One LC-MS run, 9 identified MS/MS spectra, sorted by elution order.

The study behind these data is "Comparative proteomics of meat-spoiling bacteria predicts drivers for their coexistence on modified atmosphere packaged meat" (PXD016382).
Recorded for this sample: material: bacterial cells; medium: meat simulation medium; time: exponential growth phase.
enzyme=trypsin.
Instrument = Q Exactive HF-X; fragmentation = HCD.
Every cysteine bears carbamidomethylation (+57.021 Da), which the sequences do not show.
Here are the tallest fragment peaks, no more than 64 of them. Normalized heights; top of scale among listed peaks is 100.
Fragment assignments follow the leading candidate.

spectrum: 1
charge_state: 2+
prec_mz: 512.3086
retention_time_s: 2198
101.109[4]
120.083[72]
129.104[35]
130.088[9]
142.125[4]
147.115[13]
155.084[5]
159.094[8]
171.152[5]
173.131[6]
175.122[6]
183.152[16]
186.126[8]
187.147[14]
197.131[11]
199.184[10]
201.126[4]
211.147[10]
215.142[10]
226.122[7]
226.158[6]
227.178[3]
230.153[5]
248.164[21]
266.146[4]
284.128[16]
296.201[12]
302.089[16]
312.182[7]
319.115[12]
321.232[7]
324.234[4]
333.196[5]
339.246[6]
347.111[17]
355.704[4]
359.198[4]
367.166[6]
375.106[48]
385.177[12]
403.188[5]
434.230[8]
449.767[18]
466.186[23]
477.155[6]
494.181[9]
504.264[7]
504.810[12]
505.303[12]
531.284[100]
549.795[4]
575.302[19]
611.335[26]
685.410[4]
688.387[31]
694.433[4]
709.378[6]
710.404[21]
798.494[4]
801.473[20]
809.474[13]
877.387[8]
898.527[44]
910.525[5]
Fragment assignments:
611.34,y5
710.40,y6
187.15,a2
809.47,y7
296.20,b3-H2O
197.13,b2-H2O
215.14,b2
312.18,y2
175.12,y1
910.53,y8
355.70,y6(2+)
Likeliest peptide: ITVVGIEHR
ID confidence: 0.90
Alternative assignments: none in contention
Error: +15.0 ppm
Precursor neutral mass: 1022.603 Da

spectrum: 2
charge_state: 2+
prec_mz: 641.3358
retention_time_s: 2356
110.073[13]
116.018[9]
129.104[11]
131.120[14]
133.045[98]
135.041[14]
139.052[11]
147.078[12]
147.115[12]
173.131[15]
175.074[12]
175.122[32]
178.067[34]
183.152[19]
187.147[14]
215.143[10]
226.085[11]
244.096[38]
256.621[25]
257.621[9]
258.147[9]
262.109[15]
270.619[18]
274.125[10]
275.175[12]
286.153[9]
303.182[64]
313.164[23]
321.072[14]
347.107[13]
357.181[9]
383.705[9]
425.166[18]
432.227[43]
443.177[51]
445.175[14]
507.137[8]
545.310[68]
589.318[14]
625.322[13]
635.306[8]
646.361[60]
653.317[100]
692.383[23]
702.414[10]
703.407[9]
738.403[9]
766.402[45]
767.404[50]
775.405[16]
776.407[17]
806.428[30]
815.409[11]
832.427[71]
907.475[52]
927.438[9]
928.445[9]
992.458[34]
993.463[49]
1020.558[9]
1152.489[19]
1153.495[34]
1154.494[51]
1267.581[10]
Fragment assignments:
545.31,y5
907.48,y8
244.10,b3-H2O
806.43,y7
692.38,y6
262.11,b3
147.12,y1
175.07,b2
147.08,a2
275.18,y2
129.10,y1-H2O
357.18,b4-H2O
1020.56,y9
258.15,y2-NH3
Likeliest peptide: SSSLTNFGNVQK
ID confidence: 0.99
Alternative assignments: none in contention
Error: +16.3 ppm
Source protein: Glycosyl transferase family 1 domain-containing protein (CNY62_04685, A0A1D2LXV5)
Residues: 142-153
Precursor neutral mass: 1280.657 Da
Likely also present: HGM[Oxidation]TPIICCGETLEQR (3+), giving y1 175.12, y2 303.18, y3 432.23, b4 443.18, y5 646.36, b6 653.32, b7 766.40, y6 775.41, y7 832.43, y8 992.46, y9 1152.49

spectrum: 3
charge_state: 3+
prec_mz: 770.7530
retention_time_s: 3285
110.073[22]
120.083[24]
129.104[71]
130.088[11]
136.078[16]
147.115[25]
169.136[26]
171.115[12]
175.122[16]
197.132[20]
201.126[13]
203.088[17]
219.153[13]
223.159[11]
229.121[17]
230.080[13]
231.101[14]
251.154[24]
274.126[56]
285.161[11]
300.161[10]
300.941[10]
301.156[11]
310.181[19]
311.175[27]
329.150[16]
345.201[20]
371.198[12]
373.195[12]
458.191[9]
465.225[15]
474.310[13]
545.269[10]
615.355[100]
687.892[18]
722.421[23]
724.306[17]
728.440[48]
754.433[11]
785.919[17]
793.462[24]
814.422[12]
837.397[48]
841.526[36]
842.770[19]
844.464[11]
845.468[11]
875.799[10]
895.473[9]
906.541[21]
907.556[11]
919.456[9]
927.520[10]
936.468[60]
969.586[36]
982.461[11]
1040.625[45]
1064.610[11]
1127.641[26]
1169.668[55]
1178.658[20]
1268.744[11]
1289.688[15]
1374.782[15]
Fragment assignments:
129.10,y1-H2O
936.47,b9
837.40,b8
311.18,int PVN
147.12,y1
793.46,y7
722.42,y6
110.07,imm(H)
906.54,y8
1178.66,y11
310.18,y2
687.89,y13(2+)
785.92,b16-H2O(2+)
724.31,b7
136.08,imm(Y)
465.23,b4
1374.78,y13
814.42,b17-H2O(2+)
371.20,int LAGE
130.09,y1-NH3
301.16,int VNS
1064.61,y10
300.16,int GEL
Likeliest peptide: NNHVSDGIVPVNSALAGELIYK
ID confidence: 0.90
Alternative assignments: none in contention
Error: +15.4 ppm
Precursor neutral mass: 2309.237 Da

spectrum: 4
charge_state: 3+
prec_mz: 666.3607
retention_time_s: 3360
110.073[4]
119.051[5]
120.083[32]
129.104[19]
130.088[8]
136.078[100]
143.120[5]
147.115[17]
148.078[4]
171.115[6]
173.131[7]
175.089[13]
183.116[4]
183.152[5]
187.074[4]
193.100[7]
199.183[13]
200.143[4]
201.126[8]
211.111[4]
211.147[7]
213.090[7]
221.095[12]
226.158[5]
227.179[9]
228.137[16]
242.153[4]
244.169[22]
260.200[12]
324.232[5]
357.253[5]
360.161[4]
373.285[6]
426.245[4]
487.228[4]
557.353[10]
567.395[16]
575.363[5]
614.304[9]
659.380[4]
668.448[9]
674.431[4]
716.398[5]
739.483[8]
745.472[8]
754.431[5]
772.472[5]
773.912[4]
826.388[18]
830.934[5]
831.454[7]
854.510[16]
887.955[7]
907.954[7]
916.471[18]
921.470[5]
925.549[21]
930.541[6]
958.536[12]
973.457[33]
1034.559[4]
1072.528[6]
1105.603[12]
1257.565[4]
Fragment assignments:
973.46,b8
120.08,imm(F)
244.17,y2
925.55,y9
129.10,y1-H2O
826.39,b7
147.12,y1
854.51,y8
567.40,y5
614.30,b5
668.45,y6
739.48,y7
130.09,y1-NH3
1072.53,b9
226.16,b2
324.23,int PLL
357.25,y3
360.16,int PDF
487.23,b8(2+)
Likeliest peptide: KPEQMPDFVADATPLLPK
ID confidence: 0.99
Alternative assignments: none in contention
Error: +13.2 ppm
Source protein: ABC transporter permease (BTBSAS_50134, A0A1D2LMK8)
Residues: 304-321
Precursor neutral mass: 1996.060 Da
Likely also present: LNFGEEAQAILK (2+), giving b2 228.14, y2 260.20, y3 373.29, y7 772.47, y9 958.54, y10 1105.60

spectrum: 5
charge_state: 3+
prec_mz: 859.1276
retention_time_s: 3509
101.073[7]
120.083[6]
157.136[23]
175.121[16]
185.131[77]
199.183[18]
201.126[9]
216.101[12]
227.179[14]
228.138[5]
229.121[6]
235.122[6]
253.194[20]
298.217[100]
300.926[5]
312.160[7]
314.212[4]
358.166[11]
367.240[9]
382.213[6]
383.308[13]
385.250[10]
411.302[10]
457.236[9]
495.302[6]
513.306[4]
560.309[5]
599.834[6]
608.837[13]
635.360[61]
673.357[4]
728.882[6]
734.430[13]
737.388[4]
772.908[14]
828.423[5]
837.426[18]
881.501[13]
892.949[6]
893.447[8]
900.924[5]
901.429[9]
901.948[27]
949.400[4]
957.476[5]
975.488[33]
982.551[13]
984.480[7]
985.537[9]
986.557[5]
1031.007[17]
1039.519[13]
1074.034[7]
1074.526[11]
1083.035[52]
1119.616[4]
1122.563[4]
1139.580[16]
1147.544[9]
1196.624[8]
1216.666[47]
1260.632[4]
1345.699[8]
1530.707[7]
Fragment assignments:
298.22,b3
185.13,b2
635.36,y5
1083.04,y18(2+)
1216.67,y10
975.49,y16(2+)
901.95,y15(2+)
157.14,a2
199.18,int LL-CO
837.43,y14(2+)
1031.01,y17-NH3(2+)
175.12,y1
1139.58,y19(2+)
227.18,int LL
772.91,y13(2+)
982.55,y8
881.50,y7
1039.52,y17(2+)
383.31,a4
608.84,y10(2+)
734.43,y6
216.10,int SQ
1074.53,y18-NH3(2+)
411.30,b4
385.25,int ALLS
201.13,int LS
1345.70,y11
893.45,y15-NH3(2+)
1074.03,y18-H2O(2+)
101.07,imm(Q)
728.88,y12-NH3(2+)
599.83,y10-H2O(2+)
892.95,y15-H2O(2+)
120.08,imm(F)
235.12,int PH
828.42,y14-H2O(2+)
560.31,y9(2+)
737.39,y12(2+)
314.21,int LLS
1119.62,y9
673.36,y11(2+)
Likeliest peptide: LALLSQFEEAQEPHTFVPSYIR
ID confidence: 0.99
Alternative assignments: none in contention
Error: +19.1 ppm
Source protein: tRNA (Adenosine(37)-N6)-threonylcarbamoyltransferase complex dimerization subunit type 1 TsaB (tsaB, A0A1D2L2W7)
Residues: 198-219
Precursor neutral mass: 2574.361 Da

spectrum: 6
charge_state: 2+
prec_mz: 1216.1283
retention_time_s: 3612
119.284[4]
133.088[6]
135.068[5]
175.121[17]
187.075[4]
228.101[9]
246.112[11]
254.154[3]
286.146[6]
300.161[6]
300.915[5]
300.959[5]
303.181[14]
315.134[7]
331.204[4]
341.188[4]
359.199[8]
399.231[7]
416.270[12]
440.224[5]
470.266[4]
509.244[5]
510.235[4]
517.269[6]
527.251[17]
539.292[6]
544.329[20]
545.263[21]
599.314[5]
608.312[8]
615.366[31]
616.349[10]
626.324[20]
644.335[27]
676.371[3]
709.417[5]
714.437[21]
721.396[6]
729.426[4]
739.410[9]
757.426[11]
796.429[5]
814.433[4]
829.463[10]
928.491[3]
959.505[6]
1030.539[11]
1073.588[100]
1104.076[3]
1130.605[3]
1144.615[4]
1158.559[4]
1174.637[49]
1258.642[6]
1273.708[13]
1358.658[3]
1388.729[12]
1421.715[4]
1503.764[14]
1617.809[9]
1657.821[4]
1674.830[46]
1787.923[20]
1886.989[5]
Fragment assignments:
1073.59,y9
1174.64,y10
1674.83,y15
615.37,y5
644.34,b7
545.26,b6
714.44,y6
1787.92,y16
544.33,y4
626.32,b7-H2O
175.12,y1
527.25,b6-H2O
303.18,y2
1503.76,y13
1273.71,y11
416.27,y3
1388.73,y12
757.43,b8
246.11,b3
829.46,y7
1617.81,y14
739.41,b8-H2O
228.10,b3-H2O
359.20,b4
399.23,int LGEV
300.16,int LGE
286.15,int GEV
959.51,y8-NH3
517.27,a6
1886.99,y17
796.43,b9-H2O
341.19,b4-H2O
187.08,int GE
729.43,a8
331.20,a4
928.49,b10
1358.66,b14
Likeliest peptide: SSALGEVLGNDDVTPFDVAQLQR
ID confidence: 0.99
Alternative assignments: none in contention
Error: +16.2 ppm
Source protein: Lipoteichoic acid synthase (ltaSB, A0A1D2LX46)
Residues: 486-508
Precursor neutral mass: 2430.242 Da

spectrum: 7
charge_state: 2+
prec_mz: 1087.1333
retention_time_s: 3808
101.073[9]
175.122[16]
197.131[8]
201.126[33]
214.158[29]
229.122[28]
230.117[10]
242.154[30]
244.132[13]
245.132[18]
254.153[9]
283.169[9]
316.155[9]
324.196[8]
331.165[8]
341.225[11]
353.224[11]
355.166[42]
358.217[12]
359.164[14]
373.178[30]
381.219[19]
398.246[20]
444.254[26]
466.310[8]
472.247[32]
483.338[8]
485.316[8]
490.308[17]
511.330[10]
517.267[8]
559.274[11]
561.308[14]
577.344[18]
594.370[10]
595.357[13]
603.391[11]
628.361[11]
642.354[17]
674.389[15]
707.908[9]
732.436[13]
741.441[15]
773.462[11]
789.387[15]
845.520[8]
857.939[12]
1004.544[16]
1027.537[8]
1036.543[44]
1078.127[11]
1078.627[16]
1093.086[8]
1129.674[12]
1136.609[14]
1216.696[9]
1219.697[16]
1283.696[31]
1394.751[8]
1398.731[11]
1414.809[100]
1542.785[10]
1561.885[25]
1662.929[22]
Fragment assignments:
1414.81,y14
201.13,int SI
242.15,b2
214.16,a2
1561.89,y15
1662.93,y16
398.25,b4
381.22,b4-NH3
245.13,int FP
1078.63,precursor-H2O(2+)+i
175.12,y1
674.39,y6
741.44,b7-H2O
561.31,y5
595.36,b6-NH3
358.22,y3-NH3
1129.67,y11
773.46,y7
1078.13,precursor-H2O(2+)
341.23,b3
594.37,b6-H2O
511.33,b5
707.91,y14(2+)
1216.70,y12
101.07,a1
483.34,a5
324.20,b3-NH3
Likeliest peptide: QIVGLTFPTSGSIVVLGETVR
ID confidence: 0.99
Alternative assignments: none in contention
Error: +16.8 ppm
Source protein: ABC transporter ATP-binding protein (yhcH, A0A1D2JW17)
Residues: 51-71
Precursor neutral mass: 2172.252 Da

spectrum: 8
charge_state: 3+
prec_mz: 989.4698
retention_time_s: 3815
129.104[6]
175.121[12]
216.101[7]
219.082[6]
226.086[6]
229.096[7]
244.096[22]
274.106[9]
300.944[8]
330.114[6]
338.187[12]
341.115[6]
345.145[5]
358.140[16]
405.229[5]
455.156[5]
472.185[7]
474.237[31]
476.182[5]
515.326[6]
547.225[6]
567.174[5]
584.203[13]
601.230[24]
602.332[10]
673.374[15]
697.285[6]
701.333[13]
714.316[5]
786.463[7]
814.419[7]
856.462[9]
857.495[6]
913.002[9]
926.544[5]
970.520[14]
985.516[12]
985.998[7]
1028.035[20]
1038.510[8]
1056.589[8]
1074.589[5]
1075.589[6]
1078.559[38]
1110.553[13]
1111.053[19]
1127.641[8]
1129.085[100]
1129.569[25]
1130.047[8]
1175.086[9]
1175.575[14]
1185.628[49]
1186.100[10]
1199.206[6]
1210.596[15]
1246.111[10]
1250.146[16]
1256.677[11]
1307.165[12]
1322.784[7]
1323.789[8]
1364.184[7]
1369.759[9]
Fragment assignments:
601.23,b6-NH3
1111.05,y18(2+)+i
1210.60,y20(2+)
1110.55,y18(2+)
701.33,y5
175.12,y1
338.19,y2
1246.11,y21(2+)
1038.51,y8
814.42,y6
547.23,b5
219.08,b2
330.11,b3-H2O
476.18,b4
Likeliest peptide: MSEQAAESYGFKIDEEISHIFSEYR
ID confidence: 0.90
Alternative assignments: none in contention
Error: +14.7 ppm
Precursor neutral mass: 2965.388 Da

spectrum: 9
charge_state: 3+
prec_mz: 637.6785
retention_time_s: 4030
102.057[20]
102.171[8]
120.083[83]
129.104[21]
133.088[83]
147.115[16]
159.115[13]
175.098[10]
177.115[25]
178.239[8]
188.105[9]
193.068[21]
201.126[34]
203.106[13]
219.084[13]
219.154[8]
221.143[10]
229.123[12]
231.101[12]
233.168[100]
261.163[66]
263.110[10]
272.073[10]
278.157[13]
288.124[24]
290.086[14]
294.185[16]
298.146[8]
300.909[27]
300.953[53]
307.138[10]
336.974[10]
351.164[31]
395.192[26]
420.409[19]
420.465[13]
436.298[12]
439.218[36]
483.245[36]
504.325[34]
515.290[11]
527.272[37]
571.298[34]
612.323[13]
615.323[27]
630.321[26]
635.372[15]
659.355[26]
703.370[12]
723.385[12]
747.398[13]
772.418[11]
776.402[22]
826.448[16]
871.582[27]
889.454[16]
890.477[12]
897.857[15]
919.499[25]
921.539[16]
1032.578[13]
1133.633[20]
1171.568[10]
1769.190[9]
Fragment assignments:
233.17,a2
120.08,imm(F)
261.16,b2
504.33,y4
659.36,y11-H2O(2+)
919.50,y7
288.12,int SEA
776.40,y13(2+)
129.10,y1-H2O
102.06,imm(E)
1133.63,y9
147.12,y1
294.19,y2
635.37,y5
1032.58,y8
Likeliest peptide: LFVSEAMTIFHMPLFK
ID confidence: 0.99
Alternative assignments: none in contention
Error: +15.8 ppm
Precursor neutral mass: 1910.014 Da